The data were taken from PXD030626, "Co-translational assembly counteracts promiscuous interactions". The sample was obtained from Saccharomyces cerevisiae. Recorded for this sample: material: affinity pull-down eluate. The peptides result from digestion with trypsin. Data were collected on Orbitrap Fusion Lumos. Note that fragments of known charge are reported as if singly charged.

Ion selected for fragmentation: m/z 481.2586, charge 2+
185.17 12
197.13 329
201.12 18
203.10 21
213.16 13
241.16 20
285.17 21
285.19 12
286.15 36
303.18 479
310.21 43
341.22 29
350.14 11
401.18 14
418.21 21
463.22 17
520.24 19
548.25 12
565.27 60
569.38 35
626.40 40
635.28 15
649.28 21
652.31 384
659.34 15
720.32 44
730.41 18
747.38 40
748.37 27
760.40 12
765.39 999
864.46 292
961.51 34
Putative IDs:
#1 PVLSFDQR (confidence 99%)
PTMs: none | Monoisotopic mass: 960.5029 Da | Error: -0.2 ppm | Matched intensity: 91% | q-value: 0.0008 | Source protein: Ribosome biogenesis protein BRX1 (BRX1, Q08235) | Position in protein: 135-142 | Protein's organism: Saccharomyces cerevisiae
Peak labels: 765.39 -> y6+ | 303.18 -> y2+ | 652.31 -> y5+ | 197.13 -> b2+ | 864.46 -> y7+ | 565.27 -> y4+ | 310.21 -> b3+ | 747.38 -> y6-H2O+ | 286.15 -> y2-NH3+ | 961.51 -> parent+ | 748.37 -> y6-NH3+ | 418.21 -> y3+ | 285.17 -> y2-H2O+ | 201.12 -> internal LS | 463.22 -> internal LSFD | 635.28 -> y5-NH3+ | 659.34 -> b6+ | 401.18 -> y3-NH3+ | 213.16 -> internal VL | 548.25 -> y4-NH3+ | 185.17 -> internal VL-CO | 350.14 -> internal SFD